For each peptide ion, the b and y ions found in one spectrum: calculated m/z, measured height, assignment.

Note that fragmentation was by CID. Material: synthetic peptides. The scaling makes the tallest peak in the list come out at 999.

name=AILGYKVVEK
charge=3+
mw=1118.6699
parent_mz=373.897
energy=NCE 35
│ Ion m/z │ Height │ Ion │
│ 524.8237 │ 20 │ y9++ │
│ 468.2816 │ 999 │ y8++ │
│ 411.7396 │ 130 │ y7++ │
│ 298.2125 │ 20 │ b3 │
│ 185.1284 │ 100 │ b2 │

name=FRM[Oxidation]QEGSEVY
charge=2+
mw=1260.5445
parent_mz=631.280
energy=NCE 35
│ Ion m/z │ Height │ Ion │
│ 1080.4779 │ 80 │ b9 │
│ 981.4095 │ 180 │ b8 │
│ 958.3823 │ 20 │ y8 │
│ 852.3669 │ 30 │ b7 │
│ 765.3348 │ 20 │ b6 │
│ 708.3134 │ 60 │ b5 │
│ 683.2883 │ 20 │ y6 │
│ 579.2708 │ 40 │ b4 │
│ 554.2457 │ 10 │ y5 │
│ 540.7426 │ 999 │ b9++ │
│ 491.2084 │ 210 │ b8++ │
│ 451.2122 │ 10 │ b3 │
│ 304.1768 │ 20 │ b2 │
│ 281.1496 │ 60 │ y2 │
│ 182.0812 │ 10 │ y1 │

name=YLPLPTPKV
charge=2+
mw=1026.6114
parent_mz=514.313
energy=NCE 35
│ Ion m/z │ Height │ Ion │
│ 751.4713 │ 999 │ y7 │
│ 685.3920 │ 10 │ b6 │
│ 654.4185 │ 10 │ y6 │
│ 541.3344 │ 150 │ y5 │
│ 487.2915 │ 50 │ b4 │
│ 455.7735 │ 10 │ b8++ │
│ 376.2393 │ 909 │ y7++ │
│ 343.2340 │ 20 │ y3 │
│ 277.1547 │ 350 │ b2 │

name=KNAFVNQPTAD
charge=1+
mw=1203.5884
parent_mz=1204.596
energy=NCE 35
│ Ion m/z │ Height │ Ion │
│ 1076.5007 │ 110 │ y10 │
│ 1071.5582 │ 989 │ b10 │
│ 1000.5211 │ 160 │ b9 │
│ 962.4578 │ 90 │ y9 │
│ 899.4734 │ 60 │ b8 │
│ 891.4207 │ 80 │ y8 │
│ 802.4206 │ 999 │ b7 │
│ 744.3522 │ 50 │ y7 │
│ 674.3621 │ 200 │ b6 │
│ 645.2839 │ 40 │ y6 │
│ 560.3191 │ 260 │ b5 │
│ 531.2409 │ 50 │ y5 │
│ 461.2507 │ 30 │ b4 │
│ 403.1823 │ 90 │ y4 │

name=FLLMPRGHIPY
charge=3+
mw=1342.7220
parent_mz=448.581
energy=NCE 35
│ Ion m/z │ Height │ Ion │
│ 952.5186 │ 20 │ b8 │
│ 839.4523 │ 20 │ y7 │
│ 598.8340 │ 150 │ y10++ │
│ 581.8313 │ 50 │ b10++ │
│ 542.2921 │ 999 │ y9++ │
│ 533.3049 │ 110 │ b9++ │
│ 485.7500 │ 60 │ y8++ │
│ 476.7629 │ 80 │ b8++ │
│ 420.2298 │ 90 │ y7++ │
│ 392.2180 │ 20 │ y3 │
│ 374.2438 │ 20 │ b3 │
│ 279.1339 │ 210 │ y2 │
│ 261.1598 │ 150 │ b2 │
│ 182.0812 │ 30 │ y1 │

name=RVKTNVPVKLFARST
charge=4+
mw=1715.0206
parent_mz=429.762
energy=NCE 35
│ Ion m/z │ Height │ Ion │
│ 894.5519 │ 90 │ b8 │
│ 822.4832 │ 60 │ y7 │
│ 795.4835 │ 10 │ b7 │
│ 730.9328 │ 10 │ y13++ │
│ 698.4308 │ 160 │ b6 │
│ 694.3882 │ 260 │ y6 │
│ 666.8853 │ 30 │ y12++ │
│ 616.3615 │ 120 │ y11++ │
│ 599.3624 │ 40 │ b5 │
│ 581.3042 │ 939 │ y5 │
│ 568.3691 │ 90 │ b10++ │
│ 559.3400 │ 210 │ y10++ │
│ 532.9948 │ 20 │ b14+++ │
│ 520.6471 │ 20 │ y14+++ │
│ 511.8271 │ 609 │ b9++ │
│ 509.8058 │ 889 │ y9++ │
│ 503.9841 │ 60 │ b13+++ │
│ 487.6243 │ 20 │ y13+++ │
│ 485.3195 │ 30 │ b4 │
│ 461.2794 │ 40 │ y8++ │
│ 447.7796 │ 290 │ b8++ │
│ 434.2358 │ 659 │ y4 │
│ 411.7452 │ 110 │ y7++ │
│ 411.2434 │ 50 │ y11+++ │
│ 398.2454 │ 100 │ b7++ │
│ 384.2718 │ 310 │ b3 │
│ 379.2485 │ 759 │ b10+++ │
│ 373.2291 │ 999 │ y10+++ │
│ 363.1987 │ 60 │ y3 │
│ 349.7190 │ 170 │ b6++ │
│ 347.6978 │ 220 │ y6++ │
│ 341.5538 │ 110 │ b9+++ │
│ 340.2063 │ 230 │ y9+++ │
│ 300.1848 │ 30 │ b5++ │
│ 298.8555 │ 20 │ b8+++ │
│ 291.1557 │ 80 │ y5++ │
│ 256.1768 │ 90 │ b2 │
│ 243.1634 │ 40 │ b4++ │
│ 233.4818 │ 180 │ b6+++ │
│ 128.7621 │ 70 │ b3+++ │

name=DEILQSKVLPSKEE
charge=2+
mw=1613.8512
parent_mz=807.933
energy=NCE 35
│ Ion m/z │ Height │ Ion │
│ 1370.7889 │ 112 │ y12 │
│ 1338.7627 │ 92 │ b12 │
│ 1257.7048 │ 102 │ y11 │
│ 1210.6677 │ 92 │ b11 │
│ 1144.6208 │ 133 │ y10 │
│ 1123.6357 │ 51 │ b10 │
│ 1026.5830 │ 958 │ b9 │
│ 1016.5623 │ 306 │ y9 │
│ 929.5302 │ 163 │ y8 │
│ 913.4989 │ 336 │ b8 │
│ 814.4305 │ 51 │ b7 │
│ 801.4352 │ 20 │ y7 │
│ 750.4194 │ 316 │ y13++ │
│ 734.4063 │ 816 │ b13++ │
│ 702.3668 │ 336 │ y6 │
│ 686.3356 │ 275 │ b6 │
│ 685.8981 │ 306 │ y12++ │
│ 669.8850 │ 347 │ b12++ │
│ 629.3561 │ 112 │ y11++ │
│ 605.8375 │ 71 │ b11++ │
│ 599.3035 │ 92 │ b5 │
│ 589.2828 │ 999 │ y5 │
│ 572.8140 │ 51 │ y10++ │
│ 562.3215 │ 31 │ b10++ │
│ 513.7951 │ 41 │ b9++ │
│ 508.7848 │ 20 │ y9++ │
│ 492.2300 │ 71 │ y4 │
│ 471.2449 │ 92 │ b4 │
│ 465.2687 │ 10 │ y8++ │
│ 457.2531 │ 20 │ b8++ │
│ 407.7189 │ 31 │ b7++ │
│ 405.1980 │ 92 │ y3 │
│ 401.2213 │ 20 │ y7++ │
│ 358.1609 │ 163 │ b3 │
│ 277.1030 │ 20 │ y2 │
│ 245.0768 │ 133 │ b2 │

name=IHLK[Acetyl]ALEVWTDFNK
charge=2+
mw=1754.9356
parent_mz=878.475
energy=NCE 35
│ Ion m/z │ Height │ Ion │
│ 1609.8373 │ 40 │ b13 │
│ 1505.7998 │ 999 │ y12 │
│ 1495.7944 │ 120 │ b12 │
│ 1392.7158 │ 519 │ y11 │
│ 1348.7260 │ 190 │ b11 │
│ 1233.6990 │ 160 │ b10 │
│ 1222.6102 │ 829 │ y10 │
│ 1151.5731 │ 519 │ y9 │
│ 1132.6514 │ 330 │ b9 │
│ 1038.4891 │ 509 │ y8 │
│ 946.5720 │ 779 │ b8 │
│ 909.4465 │ 480 │ y7 │
│ 847.5036 │ 669 │ b7 │
│ 821.9330 │ 749 │ y13++ │
│ 810.3781 │ 769 │ y6 │
│ 805.4223 │ 40 │ b13++ │
│ 753.4036 │ 170 │ y12++ │
│ 748.4008 │ 10 │ b12++ │
│ 718.4610 │ 490 │ b6 │
│ 674.8666 │ 30 │ b11++ │
│ 624.2988 │ 450 │ y5 │
│ 617.3531 │ 20 │ b10++ │
│ 605.3770 │ 400 │ b5 │
│ 566.8293 │ 20 │ b9++ │
│ 534.3398 │ 390 │ b4 │
│ 523.2511 │ 200 │ y4 │
│ 473.7896 │ 10 │ b8++ │
│ 408.2242 │ 160 │ y3 │
│ 364.2343 │ 380 │ b3 │
│ 261.1557 │ 40 │ y2 │
│ 251.1503 │ 180 │ b2 │